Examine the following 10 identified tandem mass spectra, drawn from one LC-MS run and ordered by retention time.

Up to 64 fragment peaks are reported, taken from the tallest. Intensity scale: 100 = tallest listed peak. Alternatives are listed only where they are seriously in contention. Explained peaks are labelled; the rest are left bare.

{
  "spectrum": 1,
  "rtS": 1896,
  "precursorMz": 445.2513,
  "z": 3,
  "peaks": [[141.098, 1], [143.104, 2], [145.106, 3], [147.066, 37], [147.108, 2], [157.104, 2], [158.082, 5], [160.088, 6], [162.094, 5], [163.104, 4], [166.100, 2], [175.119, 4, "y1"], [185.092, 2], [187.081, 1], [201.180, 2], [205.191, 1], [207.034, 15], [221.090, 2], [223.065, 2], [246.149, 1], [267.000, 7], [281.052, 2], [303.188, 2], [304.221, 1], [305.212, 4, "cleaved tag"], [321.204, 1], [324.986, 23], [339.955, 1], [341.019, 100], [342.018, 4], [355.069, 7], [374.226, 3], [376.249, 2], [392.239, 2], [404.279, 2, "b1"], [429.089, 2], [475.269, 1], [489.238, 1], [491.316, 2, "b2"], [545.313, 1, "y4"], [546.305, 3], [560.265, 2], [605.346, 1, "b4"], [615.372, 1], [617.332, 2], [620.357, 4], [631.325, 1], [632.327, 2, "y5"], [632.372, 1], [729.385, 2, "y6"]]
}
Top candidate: (itraq8)-VSGGPSLEQR (0.90)
Modifications: an iTRAQ 8-plex tag on the N-terminus; Cleavages seen: 6 of 9; Organism: Homo sapiens

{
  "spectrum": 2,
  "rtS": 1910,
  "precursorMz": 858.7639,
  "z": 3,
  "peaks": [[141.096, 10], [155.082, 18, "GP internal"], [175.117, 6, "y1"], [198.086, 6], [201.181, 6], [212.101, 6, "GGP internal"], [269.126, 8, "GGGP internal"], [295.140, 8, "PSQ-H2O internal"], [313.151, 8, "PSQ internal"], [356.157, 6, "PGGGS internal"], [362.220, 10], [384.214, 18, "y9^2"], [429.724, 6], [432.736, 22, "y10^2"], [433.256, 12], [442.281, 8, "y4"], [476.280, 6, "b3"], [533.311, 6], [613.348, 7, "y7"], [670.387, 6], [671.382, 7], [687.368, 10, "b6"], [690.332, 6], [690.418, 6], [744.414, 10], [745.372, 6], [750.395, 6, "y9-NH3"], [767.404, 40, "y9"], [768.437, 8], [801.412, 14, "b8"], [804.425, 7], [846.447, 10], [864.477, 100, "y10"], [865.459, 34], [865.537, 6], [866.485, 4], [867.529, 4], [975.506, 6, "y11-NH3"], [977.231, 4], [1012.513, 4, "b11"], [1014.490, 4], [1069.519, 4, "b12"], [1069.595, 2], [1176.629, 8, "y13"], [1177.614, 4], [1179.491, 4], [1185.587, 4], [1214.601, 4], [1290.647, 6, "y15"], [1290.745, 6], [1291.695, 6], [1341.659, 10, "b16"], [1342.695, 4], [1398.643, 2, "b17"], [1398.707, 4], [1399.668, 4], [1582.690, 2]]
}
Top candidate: (itraq8)-GGGGPGGGGPGGGSAGGPSQPPGGGGPGIR (0.90)
Modifications: an iTRAQ 8-plex tag on the N-terminus; Cleavages seen: 13 of 29; Organism: Homo sapiens

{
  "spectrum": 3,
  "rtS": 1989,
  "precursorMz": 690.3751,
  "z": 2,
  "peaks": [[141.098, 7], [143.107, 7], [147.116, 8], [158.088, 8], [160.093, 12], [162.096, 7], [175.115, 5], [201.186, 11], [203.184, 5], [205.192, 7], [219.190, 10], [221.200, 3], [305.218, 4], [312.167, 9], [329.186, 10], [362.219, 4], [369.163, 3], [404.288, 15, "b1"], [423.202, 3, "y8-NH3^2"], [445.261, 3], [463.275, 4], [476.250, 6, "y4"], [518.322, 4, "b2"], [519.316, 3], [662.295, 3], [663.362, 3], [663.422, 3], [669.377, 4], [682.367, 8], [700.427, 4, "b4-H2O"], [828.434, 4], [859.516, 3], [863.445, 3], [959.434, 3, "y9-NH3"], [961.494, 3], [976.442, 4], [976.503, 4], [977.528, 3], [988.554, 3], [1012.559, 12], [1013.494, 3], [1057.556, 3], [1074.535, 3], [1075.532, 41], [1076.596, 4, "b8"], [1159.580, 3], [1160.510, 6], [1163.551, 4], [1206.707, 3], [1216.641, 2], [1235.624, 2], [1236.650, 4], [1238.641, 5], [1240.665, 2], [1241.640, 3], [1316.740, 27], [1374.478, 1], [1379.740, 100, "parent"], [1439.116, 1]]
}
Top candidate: (itraq8)-VNSLGETAER (0.90)
Modifications: an iTRAQ 8-plex tag on the N-terminus; Cleavages seen: 4 of 9; Organism: Homo sapiens

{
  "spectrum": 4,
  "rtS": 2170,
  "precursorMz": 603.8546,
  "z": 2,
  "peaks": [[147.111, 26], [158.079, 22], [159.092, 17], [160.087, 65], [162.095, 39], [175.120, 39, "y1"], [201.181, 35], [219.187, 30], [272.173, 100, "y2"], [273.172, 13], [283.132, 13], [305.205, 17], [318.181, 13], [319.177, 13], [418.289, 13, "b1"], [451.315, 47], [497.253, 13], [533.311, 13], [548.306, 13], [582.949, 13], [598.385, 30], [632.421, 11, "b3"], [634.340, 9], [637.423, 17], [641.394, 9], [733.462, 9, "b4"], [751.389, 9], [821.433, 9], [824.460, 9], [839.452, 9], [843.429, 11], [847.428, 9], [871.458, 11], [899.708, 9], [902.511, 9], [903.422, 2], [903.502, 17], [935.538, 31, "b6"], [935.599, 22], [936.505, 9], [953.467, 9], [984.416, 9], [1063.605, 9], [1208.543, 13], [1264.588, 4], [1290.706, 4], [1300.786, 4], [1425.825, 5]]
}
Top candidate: (itraq8)-ITLTSDPR (0.98)
Modifications: an iTRAQ 8-plex tag on the N-terminus; Cleavages seen: 5 of 7; Organism: Homo sapiens

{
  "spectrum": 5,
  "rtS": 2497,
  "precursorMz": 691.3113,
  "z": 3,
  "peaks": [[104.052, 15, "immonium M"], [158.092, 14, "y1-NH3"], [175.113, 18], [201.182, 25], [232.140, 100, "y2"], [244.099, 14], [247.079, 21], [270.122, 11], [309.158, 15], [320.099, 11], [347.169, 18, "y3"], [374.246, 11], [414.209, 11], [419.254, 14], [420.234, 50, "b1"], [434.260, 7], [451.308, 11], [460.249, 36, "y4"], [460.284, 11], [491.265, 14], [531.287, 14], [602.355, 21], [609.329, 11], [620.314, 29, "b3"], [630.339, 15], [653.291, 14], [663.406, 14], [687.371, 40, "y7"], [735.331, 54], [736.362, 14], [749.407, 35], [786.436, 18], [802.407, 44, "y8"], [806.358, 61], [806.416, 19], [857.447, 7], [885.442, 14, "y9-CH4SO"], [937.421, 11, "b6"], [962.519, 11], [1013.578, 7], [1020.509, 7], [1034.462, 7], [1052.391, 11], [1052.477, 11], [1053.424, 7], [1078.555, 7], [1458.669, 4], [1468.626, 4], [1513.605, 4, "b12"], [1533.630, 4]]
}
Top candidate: (itraq8)-DAEDAMDAM(ox)DGAVLDGR (0.90); or (itraq8)-DAEDAM(ox)DAMDGAVLDGR (0.10)
Positional isomers that this scan does not fully resolve.
Modifications: an iTRAQ 8-plex tag on the N-terminus and oxidation on M9; Cleavages seen: 9 of 16; Organism: Homo sapiens

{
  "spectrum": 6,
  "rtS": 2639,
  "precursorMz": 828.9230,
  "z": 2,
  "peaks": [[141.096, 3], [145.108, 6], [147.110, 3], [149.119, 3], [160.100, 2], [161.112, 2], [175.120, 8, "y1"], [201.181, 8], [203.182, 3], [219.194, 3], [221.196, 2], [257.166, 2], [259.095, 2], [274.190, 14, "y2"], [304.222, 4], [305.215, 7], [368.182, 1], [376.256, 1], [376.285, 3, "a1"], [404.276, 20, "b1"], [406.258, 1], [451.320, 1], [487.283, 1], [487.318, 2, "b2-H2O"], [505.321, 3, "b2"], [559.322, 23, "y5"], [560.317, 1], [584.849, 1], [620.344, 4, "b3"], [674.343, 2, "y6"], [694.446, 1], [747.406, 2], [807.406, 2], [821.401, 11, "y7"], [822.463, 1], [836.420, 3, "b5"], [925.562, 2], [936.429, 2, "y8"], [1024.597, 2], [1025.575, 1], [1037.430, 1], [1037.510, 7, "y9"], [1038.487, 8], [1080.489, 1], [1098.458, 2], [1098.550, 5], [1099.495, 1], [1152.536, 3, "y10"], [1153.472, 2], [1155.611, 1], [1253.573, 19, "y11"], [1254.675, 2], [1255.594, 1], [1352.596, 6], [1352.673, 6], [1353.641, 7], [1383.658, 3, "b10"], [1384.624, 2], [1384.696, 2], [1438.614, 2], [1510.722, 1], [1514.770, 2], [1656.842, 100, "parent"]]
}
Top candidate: (itraq8)-VTDTDFDGVEVR (0.99)
Modifications: an iTRAQ 8-plex tag on the N-terminus; Cleavages seen: 9 of 11; Organism: Homo sapiens

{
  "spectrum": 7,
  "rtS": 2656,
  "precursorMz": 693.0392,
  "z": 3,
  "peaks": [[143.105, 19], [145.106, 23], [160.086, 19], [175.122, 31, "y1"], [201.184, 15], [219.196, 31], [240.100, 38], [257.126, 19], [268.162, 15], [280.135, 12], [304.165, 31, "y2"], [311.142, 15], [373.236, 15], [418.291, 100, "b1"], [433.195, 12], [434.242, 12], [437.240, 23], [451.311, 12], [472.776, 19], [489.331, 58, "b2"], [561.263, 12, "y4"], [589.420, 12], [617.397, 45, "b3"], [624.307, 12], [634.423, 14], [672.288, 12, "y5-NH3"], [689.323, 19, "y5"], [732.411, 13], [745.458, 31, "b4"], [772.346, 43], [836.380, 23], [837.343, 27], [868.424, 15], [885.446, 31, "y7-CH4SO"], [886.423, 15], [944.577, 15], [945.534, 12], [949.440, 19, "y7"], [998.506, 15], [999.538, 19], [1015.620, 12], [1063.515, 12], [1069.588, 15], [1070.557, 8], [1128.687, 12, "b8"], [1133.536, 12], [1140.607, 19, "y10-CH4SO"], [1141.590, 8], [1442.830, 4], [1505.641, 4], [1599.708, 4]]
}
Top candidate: (itraq8)-LAQQQAALLM(ox)QQEER (0.99)
Modifications: an iTRAQ 8-plex tag on the N-terminus and oxidation on M10; Cleavages seen: 9 of 14; Organism: Homo sapiens

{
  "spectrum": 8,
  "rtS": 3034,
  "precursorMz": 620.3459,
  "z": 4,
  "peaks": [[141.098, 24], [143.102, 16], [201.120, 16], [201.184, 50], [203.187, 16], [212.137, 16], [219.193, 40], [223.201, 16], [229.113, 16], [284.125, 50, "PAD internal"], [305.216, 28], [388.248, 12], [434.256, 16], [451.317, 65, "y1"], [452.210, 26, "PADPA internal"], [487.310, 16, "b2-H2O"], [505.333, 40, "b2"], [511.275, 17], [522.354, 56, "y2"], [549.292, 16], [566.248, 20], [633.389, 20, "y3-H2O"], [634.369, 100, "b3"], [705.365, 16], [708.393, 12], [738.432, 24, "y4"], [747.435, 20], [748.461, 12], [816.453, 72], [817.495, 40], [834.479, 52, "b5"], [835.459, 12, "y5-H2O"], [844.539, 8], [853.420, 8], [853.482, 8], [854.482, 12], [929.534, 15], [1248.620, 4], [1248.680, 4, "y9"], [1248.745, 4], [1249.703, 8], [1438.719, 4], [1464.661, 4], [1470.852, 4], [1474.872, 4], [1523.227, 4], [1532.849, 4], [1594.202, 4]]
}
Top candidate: (itraq8)-TVELSIPADPANLDSEAK(itraq8) (0.90)
Modifications: an iTRAQ 8-plex tag on the N-terminus and an iTRAQ 8-plex tag on K18; Cleavages seen: 7 of 17; Organism: Homo sapiens

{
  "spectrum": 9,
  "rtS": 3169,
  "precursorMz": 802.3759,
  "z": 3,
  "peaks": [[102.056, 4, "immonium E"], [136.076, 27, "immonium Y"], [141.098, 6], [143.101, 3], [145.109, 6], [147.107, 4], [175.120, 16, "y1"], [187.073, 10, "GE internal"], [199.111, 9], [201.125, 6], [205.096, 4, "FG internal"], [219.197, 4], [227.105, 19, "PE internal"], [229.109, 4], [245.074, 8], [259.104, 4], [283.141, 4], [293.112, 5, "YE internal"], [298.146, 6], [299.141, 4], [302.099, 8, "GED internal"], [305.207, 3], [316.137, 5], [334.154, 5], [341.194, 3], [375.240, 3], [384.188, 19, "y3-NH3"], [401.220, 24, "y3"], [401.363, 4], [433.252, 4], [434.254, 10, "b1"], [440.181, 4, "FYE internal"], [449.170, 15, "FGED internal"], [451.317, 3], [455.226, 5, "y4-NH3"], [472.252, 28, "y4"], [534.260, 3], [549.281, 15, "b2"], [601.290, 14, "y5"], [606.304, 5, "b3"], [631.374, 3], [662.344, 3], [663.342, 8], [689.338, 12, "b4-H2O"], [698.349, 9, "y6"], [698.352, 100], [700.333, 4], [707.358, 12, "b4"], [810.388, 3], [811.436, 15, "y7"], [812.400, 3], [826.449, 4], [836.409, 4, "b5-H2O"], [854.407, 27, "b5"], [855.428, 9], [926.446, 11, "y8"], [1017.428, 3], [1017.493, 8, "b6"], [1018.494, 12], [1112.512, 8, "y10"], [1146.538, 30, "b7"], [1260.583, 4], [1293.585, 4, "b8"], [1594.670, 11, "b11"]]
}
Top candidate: (itraq8)-EDGTFYEFGEDIPEAPER (0.99)
Modifications: an iTRAQ 8-plex tag on the N-terminus; Cleavages seen: 15 of 17; Organism: Homo sapiens

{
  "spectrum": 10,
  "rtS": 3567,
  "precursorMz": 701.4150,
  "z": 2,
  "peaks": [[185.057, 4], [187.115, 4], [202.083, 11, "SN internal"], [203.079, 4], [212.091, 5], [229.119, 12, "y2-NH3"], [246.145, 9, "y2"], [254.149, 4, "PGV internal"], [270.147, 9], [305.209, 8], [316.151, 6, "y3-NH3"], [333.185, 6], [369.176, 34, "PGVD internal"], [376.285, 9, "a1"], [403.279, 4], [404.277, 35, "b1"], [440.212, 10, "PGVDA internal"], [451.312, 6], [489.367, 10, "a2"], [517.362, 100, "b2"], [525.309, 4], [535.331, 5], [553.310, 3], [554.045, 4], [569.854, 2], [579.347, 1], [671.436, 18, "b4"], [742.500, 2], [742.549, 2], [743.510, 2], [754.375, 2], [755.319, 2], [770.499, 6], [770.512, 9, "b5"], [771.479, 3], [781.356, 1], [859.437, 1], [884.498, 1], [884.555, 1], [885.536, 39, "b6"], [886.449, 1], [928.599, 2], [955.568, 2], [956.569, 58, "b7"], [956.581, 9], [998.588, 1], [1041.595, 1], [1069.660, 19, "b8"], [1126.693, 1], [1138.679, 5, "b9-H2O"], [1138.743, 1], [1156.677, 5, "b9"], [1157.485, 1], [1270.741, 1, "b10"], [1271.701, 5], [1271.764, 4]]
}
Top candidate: (itraq8)-VLPGVDALSNI (0.99)
Modifications: an iTRAQ 8-plex tag on the N-terminus; Cleavages seen: 9 of 10; Organism: Homo sapiens

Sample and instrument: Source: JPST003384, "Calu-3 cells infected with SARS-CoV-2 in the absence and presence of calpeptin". The sample analysed here came from Homo sapiens. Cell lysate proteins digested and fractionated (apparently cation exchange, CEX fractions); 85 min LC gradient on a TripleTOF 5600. Experimental condition: strain: Calu-3; material: cells. The peptides come from proteins digested with trypsin. Data acquired on TripleTOF 5600.